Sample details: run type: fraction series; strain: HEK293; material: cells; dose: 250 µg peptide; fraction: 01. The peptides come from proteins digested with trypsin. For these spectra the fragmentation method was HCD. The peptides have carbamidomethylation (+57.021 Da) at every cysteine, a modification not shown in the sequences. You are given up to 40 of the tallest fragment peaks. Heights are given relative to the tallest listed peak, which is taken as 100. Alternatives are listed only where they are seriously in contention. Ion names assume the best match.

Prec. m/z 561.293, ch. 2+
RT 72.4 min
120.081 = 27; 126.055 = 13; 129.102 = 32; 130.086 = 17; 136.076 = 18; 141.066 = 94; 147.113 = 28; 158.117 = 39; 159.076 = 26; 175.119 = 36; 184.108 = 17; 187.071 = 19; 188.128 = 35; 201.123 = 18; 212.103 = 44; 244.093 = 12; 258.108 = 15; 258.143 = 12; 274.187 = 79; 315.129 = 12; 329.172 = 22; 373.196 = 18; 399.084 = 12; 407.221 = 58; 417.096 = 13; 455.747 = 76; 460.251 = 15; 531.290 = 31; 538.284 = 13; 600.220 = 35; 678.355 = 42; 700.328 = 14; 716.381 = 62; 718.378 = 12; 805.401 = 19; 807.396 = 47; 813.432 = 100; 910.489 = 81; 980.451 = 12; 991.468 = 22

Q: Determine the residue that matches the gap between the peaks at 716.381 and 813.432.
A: Between the peaks lies a gap of 97.051, matching proline (P), for which the residue mass is 97.053.

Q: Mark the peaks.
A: 147.113 (y1), 716.381 (y6), 813.432 (y7), 407.221 (y7(2+)), 910.489 (y8), 455.747 (y8(2+)), 141.066 (b1), 212.103 (b2), 129.102 (y1-H2O), 130.086 (y1-NH3), 258.143 (y2-H2O), 184.108 (a2), 538.284 (internal PPTIE)

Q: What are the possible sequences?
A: [+43.0058]-PAPPPTIEEK - 99%
Probable co-eluting peptide: DAQEFAADVR/2 at m/z 561.26, with 175.119 (y1), 187.071 (b2), 274.187 (y2), 315.129 (b3), 460.251 (y4), 531.290 (y5), 678.355 (y6), 807.396 (y7)